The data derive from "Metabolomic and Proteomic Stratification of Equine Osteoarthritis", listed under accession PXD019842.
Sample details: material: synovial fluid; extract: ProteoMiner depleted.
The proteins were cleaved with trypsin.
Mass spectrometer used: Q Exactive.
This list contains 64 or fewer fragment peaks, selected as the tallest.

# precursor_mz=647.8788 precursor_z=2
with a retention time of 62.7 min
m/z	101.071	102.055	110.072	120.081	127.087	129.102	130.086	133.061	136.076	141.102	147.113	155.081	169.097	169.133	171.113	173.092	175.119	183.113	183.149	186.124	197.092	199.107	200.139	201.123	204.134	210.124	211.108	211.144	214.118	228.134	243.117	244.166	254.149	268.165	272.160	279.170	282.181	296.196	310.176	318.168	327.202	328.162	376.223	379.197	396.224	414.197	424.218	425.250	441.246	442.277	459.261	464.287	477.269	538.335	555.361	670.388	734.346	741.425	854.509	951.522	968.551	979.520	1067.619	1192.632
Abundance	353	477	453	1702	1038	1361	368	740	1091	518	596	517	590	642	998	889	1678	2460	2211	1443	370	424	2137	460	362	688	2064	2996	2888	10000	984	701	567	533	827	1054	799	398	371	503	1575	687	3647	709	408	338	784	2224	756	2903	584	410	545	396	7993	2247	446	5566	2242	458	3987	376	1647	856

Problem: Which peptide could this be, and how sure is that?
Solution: LNVNIADLPGLR
P(correct): 0.99

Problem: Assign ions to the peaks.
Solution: int PG-28 127.09 | int PG 155.08 | int GL 171.11 | y1 175.12 | int LP-28 183.15 | int NV-28 186.12 | a2 200.14 | b2-18 210.12 | b2-17 211.11 | int LP 211.14 | int NV 214.12 | b2 228.13 | int LPG 268.17 | b3-17 310.18 | b3 327.20 | int NVN 328.16 | int NIAD 414.20 | b4-17 424.22 | y4-17 425.25 | b4 441.25 | y4 442.28 | y5-17 538.34 | y5 555.36 | y6 670.39 | y7 741.43 | y8 854.51 | y9-17 951.52 | y9 968.55 | y10 1067.62

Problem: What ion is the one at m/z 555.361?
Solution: m/z 555.361 = y5; the last 5 residues (LPGLR), charge 1+.

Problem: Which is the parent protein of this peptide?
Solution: C4a anaphylatoxin (LOC100059239, A0A9L0R7H5), residues 326 to 337.

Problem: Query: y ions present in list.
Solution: y1, y4, y5, y6, y7, y8, y9 and y10.